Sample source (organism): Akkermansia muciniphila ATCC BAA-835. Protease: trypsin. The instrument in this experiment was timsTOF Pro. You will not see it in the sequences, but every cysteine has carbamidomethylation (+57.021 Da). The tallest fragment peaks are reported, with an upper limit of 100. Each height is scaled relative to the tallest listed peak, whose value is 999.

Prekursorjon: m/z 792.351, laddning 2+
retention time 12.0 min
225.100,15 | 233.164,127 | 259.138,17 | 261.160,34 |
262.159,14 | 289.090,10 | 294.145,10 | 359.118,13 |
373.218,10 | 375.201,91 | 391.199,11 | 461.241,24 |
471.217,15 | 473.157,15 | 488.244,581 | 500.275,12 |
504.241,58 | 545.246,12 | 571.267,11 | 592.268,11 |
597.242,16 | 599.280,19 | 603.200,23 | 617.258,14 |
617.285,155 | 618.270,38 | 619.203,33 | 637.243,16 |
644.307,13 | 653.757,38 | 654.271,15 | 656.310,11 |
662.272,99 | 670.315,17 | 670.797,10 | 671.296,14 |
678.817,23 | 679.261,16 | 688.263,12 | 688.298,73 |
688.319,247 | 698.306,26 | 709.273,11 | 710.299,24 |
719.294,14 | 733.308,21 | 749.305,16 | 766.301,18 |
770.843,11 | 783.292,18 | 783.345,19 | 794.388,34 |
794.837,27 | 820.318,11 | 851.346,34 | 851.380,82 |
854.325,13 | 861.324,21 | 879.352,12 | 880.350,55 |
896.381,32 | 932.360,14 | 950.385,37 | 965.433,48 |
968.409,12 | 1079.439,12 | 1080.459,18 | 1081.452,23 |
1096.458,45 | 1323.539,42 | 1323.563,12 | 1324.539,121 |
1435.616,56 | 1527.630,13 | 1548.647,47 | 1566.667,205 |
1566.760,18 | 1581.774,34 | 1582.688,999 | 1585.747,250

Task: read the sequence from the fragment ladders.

Precursor m/z 792.351 at 2+ works out to 1582.687 Da neutral mass.

In the y series, reading runs from the C-terminus and begins at water plus a proton (19.018):
y? 391.199: +372.181 = an open gap
y? 488.244: +97.045 = P
y? 617.285: +129.041 = E
y? 688.319: +71.034 = A
y? 851.380: +163.061 = Y
y? 965.433: +114.053 = N
y? 1080.459: +115.026 = D
y? 1323.539: +243.080 = tentatively D + Q, or E + N, order unknown
The gap from the last y ion to the whole peptide (MH+) is 260.16, which corresponds to tentatively F + L/I, order unknown

b ladder as read from the N-terminus, with a proton (1.007) as the base:
b2 261.160: +260.153 = tentatively F + L/I, order unknown
b3 375.201: +114.041 = N
b4 504.241: +129.040 = E
b6 733.308: +229.067 = tentatively D + N, order unknown
b7 896.381: +163.073 = Y
b9 1096.458: +200.077 = tentatively A + E, order unknown

That gives [260.153 Da]NEDNYAEP[372.181 Da]; these steps do not settle the rest.

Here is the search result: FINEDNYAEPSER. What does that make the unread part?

FI weighs 260.152, for the gap of 260.153.
SER weighs 372.176, for the gap of 372.181.
Calculated mass 1582.690 Da; observed 1582.687 Da.

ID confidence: almost certain, 99%
Explained peaks:
- 233.164: a2
- 261.160: b2
- 359.118: int(NED)
- 375.201: b3
- 391.199: y3
- 471.217: y4-17
- 473.157: int(NEDN)
- 488.244: y4
- 504.241: b4
- 599.280: y5-18
- 617.285: y5
- 653.757: y11-17^2+
- 662.272: y11^2+
- 670.315: y6-18
- 671.296: y6-17
- 688.319: y6
- 710.299: y12-17^2+
- 733.308: b6
- 783.345: parent-18^2+
- 851.380: y7
- 879.352: b7-17
- 896.381: b7
- 950.385: b8-17
- 965.433: y8
- 1079.439: b9-17
- 1080.459: y9
- 1096.458: b9
- 1323.539: y11